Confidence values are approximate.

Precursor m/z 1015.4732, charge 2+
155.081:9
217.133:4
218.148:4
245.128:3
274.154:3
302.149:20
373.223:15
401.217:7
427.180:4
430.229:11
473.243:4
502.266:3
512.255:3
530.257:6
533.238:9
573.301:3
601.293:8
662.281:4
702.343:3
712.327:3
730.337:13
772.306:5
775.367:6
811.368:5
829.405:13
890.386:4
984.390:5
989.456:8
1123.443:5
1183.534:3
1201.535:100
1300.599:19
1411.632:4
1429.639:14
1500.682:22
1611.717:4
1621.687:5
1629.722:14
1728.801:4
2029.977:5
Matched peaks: y(2) = 218.148, y(4) = 430.229, y(5) = 533.238, y(6) = 662.281, y(7) = 775.367, y(8) = 890.386, y(9) = 989.456, y(11) = 1201.535, y(12) = 1300.599, y(13) = 1429.639, y(14) = 1500.682, y(15) = 1629.722, y(16) = 1728.801, b(2) = 155.081, b(3) = 302.149, b(4) = 401.217, b(5) = 530.257, b(6) = 601.293, b(7) = 730.337, b(8) = 829.405, y(11)-H2O = 1183.534, y(13)-H2O = 1411.632, y(15)-H2O = 1611.717, b(5)-H2O = 512.255, b(7)-H2O = 712.327, a(3) = 274.154, a(4) = 373.223, a(5) = 502.266, a(6) = 573.301, a(7) = 702.343, internal-PF-CO = 217.133, internal-PF = 245.128, internal-PDVD = 427.180
Rank 1: GPFVEAEVPDVDLECPDAK
P(correct): 99%
Not ruled out: none close
Theoretical neutral mass: 2028.9350 Da; Bond coverage: 14 of 18; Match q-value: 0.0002; Protein match: Neuroblast differentiation-associated protein AHNAK (AHNAK, Q09666); Residues: 1819-1837

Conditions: Sample species: Homo sapiens. Recorded for this sample: strain: HCT116; material: cells; treatment: doxorubicin and biotin; dose: doxorubicin 1 µM; biotin 50 µM; time: 24 h; medium: McCoy's 5A with dialyzed FBS; extract: streptavidin enrichment of biotinylated proteins. The digest was prepared with trypsin. The measurements were made on Q Exactive. These are deconvoluted peaks, so an ion of higher charge, the precursor included, can appear at its 1+ m/z.